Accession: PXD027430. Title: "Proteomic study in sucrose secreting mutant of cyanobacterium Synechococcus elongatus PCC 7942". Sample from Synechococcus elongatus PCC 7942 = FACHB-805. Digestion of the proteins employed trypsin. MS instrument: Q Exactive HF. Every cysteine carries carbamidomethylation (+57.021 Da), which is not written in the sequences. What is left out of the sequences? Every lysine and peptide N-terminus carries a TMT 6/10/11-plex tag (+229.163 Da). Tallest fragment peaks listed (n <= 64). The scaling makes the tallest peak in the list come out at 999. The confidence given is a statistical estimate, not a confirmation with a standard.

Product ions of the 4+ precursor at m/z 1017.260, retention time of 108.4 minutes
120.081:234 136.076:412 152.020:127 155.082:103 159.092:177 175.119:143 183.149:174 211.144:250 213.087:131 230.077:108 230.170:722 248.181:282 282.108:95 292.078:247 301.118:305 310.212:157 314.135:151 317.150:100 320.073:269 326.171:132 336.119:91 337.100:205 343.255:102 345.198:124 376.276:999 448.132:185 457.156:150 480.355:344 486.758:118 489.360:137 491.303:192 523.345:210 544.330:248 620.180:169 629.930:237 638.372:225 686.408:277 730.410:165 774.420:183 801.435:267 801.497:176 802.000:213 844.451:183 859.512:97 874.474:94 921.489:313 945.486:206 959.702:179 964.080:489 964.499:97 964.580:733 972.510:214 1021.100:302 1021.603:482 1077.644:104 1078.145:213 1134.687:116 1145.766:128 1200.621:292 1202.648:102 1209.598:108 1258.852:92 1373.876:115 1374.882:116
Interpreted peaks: 376.276 -> y1, 523.345 -> y2, 686.408 -> y3, 801.435 -> y4, 964.499 -> y5, 1209.598 -> y8, 343.255 -> b1, 544.330 -> b3, 730.410 -> b4, 844.451 -> b5, 972.510 -> b6, 1200.621 -> b8, 310.212 -> int. PLV, 314.135 -> int. PDT, 326.171 -> int. IDP, 120.081 -> imm(F), 136.076 -> imm(Y), 159.092 -> imm(W), 230.170 -> cleaved tag
Best candidate: ISNWNQIDPSFPDTPLVLYGPGTDSGTYDYFK 0.90
Molecular formula: C183[13C]8H275N39[15N]2O57
Theoretical neutral mass: 4065.0090 Da
Share of listed intensity explained: 36%
Bond coverage: 12 of 31
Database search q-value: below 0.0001
Species: Synechococcus elongatus
Observed mass: 4065.011 Da
Stretches of unproven order: S2-N3, I7-D8, P9-D24, S25-T27